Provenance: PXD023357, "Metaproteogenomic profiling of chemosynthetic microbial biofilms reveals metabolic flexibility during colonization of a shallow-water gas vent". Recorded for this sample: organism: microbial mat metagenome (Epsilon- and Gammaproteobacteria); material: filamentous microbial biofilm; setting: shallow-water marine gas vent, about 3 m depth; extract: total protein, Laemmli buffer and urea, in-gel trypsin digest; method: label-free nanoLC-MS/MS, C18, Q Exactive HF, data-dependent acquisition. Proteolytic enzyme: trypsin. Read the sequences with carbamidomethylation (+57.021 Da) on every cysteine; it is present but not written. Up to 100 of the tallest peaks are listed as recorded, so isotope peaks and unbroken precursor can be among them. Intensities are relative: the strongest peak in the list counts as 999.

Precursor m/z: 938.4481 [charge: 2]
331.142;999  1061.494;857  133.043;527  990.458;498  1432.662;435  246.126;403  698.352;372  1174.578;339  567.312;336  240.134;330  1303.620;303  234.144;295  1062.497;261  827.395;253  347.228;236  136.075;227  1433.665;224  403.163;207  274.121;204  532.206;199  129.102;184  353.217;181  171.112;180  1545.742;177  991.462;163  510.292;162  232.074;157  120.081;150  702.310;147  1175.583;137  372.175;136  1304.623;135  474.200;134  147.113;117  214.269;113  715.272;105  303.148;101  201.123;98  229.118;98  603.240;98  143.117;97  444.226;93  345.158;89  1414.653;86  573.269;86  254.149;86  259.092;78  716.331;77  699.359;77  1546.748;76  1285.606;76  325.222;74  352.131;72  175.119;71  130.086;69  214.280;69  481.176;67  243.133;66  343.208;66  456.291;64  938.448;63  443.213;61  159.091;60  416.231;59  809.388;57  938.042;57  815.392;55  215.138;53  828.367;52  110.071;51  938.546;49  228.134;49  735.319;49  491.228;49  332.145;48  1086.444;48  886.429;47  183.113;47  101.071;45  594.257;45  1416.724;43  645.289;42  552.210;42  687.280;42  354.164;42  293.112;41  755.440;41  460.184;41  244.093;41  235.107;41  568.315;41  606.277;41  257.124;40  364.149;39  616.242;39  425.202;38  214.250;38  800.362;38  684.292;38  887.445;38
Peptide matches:
1) VACIEEIAYEMGYISK (0.50)
2) VACLEEIAYEMGYISK (0.50)
Mass alone cannot separate the I and L versions.
Observed mass: 1874.882 Da
Ion assignments, assuming the first:
331.142,b3
1061.494,y9
133.043,imm(C(cam))
990.458,y8
1432.662,y12
246.126,internal-CI-CO
698.352,y6
1174.578,y10
567.312,y5
1303.620,y11
234.144,y2
1062.497,y9 13C
827.395,y7
347.228,y3
136.075,imm(Y)
1433.665,y12 13C
403.163,internal-CIE
274.121,internal-CI
532.206,internal-CIEE
129.102,y1-H2O
171.112,b2
1545.742,y13
991.462,y8 13C
510.292,y4
232.074,internal-AC
702.310,b6
1175.583,y10 13C
372.175,internal-IEE
1304.623,y11 13C
474.200,internal-ACIE
147.113,y1
303.148,a3
201.123,internal-IS
143.117,a2
444.226,b4
345.158,internal-ACI
1414.653,y12-H2O
573.269,b5
259.092,internal-EE
699.359,y6 13C
1546.748,y13 13C
1285.606,y11-H2O
352.131,internal-MGY
130.086,y1-NH3
481.176,internal-YEMG
243.133,internal-IE
938.448,prec++
443.213,internal-EEIA
416.231,a4
809.388,y7-H2O
815.392,b7
215.138,internal-IE-CO
332.145,b3 13C
886.429,b8
183.113,internal-IS-H2O
354.164,internal-IEE-H2O
293.112,internal-YE
235.107,internal-AY
568.315,y5 13C
364.149,internal-AYE